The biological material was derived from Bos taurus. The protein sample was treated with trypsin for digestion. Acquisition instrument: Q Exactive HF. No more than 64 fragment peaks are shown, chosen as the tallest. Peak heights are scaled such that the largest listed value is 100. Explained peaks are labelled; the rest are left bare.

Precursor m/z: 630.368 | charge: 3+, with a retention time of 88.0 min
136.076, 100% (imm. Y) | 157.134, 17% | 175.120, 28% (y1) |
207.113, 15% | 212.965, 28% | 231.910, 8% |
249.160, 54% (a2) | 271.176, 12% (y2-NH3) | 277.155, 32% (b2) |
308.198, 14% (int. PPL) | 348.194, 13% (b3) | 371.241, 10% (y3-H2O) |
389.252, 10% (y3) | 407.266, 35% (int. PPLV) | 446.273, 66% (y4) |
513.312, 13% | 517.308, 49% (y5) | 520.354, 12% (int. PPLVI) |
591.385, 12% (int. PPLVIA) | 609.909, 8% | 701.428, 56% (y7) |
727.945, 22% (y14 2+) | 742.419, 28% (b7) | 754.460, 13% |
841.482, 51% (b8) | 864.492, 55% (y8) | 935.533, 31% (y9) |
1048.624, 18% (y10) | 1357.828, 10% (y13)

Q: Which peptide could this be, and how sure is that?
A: YLASPPLVIAYAIAGTIR
P(correct): 99%

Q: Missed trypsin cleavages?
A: Missed sites: 0.

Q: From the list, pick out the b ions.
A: b2, b3, b7 and b8.